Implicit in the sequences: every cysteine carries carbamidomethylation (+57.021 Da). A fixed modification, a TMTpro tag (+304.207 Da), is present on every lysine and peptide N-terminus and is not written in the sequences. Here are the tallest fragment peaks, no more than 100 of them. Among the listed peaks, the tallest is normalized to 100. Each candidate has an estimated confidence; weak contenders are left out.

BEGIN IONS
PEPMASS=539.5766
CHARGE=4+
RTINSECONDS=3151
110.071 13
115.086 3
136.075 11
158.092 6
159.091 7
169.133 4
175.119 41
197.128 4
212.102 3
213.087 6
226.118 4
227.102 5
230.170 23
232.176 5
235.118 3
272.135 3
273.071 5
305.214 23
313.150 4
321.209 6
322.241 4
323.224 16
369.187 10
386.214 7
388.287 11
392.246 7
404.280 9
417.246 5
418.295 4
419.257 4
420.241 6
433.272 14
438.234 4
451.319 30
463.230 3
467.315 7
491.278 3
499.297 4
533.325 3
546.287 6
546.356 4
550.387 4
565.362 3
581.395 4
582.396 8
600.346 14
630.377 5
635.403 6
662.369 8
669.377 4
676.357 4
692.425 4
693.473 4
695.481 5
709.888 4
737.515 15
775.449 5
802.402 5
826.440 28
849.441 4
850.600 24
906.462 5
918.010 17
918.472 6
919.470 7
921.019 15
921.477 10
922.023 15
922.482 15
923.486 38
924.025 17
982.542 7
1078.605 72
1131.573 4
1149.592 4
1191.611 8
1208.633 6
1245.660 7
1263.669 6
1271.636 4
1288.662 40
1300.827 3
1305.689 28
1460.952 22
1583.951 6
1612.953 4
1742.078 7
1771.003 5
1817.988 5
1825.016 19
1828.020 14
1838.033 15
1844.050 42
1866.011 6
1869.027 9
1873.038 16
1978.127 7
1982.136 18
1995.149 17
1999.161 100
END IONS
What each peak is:
y1-NH3: 158.092
y1: 175.119
y2-NH3: 272.135
whole tag: 305.214
y3-NH3: 369.187
y3: 386.214
y4: 499.297
y5: 600.346
y12^2+: 709.888
b1: 737.515
y7: 826.440
b2: 850.600
y8: 982.542
y10-NH3: 1191.611
y10: 1208.633
y11-NH3: 1288.662
y11: 1305.689
Sequences that fit: {"KIPPERPETLPNR": "firm, 99%"}
Mods: only the fixed ones
Formula: C84[13C]14H165N23[15N]4O26
Theoretical neutral mass: 2154.2770 Da
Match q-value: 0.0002
Protein match: SH3 domain-containing kinase-binding protein 1 (Sh3kbp1, Q8R550)
Residues: 407-419
Observed mass: 2154.277 Da
Order taken from the database: P4-E5, P7-E8, P11-N12

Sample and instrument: Taxonomy: Mus musculus. Conditions of this sample: material: chondrocytes; extract: total protein (unenriched); fraction: 10. For digestion, trypsin was used. Mass spectrometer used: Orbitrap Fusion Lumos.